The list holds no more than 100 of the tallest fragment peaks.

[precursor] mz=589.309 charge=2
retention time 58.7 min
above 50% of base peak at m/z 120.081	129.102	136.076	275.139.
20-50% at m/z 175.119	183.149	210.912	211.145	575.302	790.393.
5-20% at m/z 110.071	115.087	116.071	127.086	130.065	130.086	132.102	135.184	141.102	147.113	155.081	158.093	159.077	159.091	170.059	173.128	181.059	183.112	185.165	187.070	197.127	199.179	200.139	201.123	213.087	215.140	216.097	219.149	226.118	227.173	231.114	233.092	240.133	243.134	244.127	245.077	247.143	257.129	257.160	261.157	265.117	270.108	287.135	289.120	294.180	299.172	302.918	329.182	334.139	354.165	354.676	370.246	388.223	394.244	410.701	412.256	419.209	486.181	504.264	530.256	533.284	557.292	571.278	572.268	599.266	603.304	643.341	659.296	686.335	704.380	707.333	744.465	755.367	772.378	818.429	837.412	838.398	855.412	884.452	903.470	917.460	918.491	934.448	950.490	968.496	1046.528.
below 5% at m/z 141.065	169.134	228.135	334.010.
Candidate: [+27.9949]-FVLSQAKDEL [probable, 85%]; or another sequence or form [outside chance, 15%]
Formula: C53H84N12O18
Calculated monoisotopic mass: 1176.6027 Da
Bond coverage: 6 of 9
Source protein: Thioredoxin domain-containing protein 5 (TXNDC5, Q8NBS9)
Location: 423-432
Species: Homo sapiens
Observed mass: 1176.603 Da
Order not shown by the fragments: F1-V2, S4-Q5, K7-D8
Ions assigned: {"Imm-F": 120.081, "y1": 132.102, "y2-H2O": 243.134, "a2": 247.143, "b2-H2O": 257.129, "b2": 275.139, "SQA internal": 287.135, "LSQ internal": 329.182, "b3": 388.223, "y4": 504.264, "y5-H2O": 557.292, "y5": 575.302, "b5": 603.304, "y6-NH3": 686.335, "y7-H2O": 772.378, "y7": 790.393, "y8": 903.470, "b8": 917.460, "b9": 1046.528}

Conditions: Sample origin: Homo sapiens. The sample: extract: 3-10 kDa ultrafiltration fraction. Digestion protease: trypsin. Setup: Orbitrap Fusion Lumos, HCD.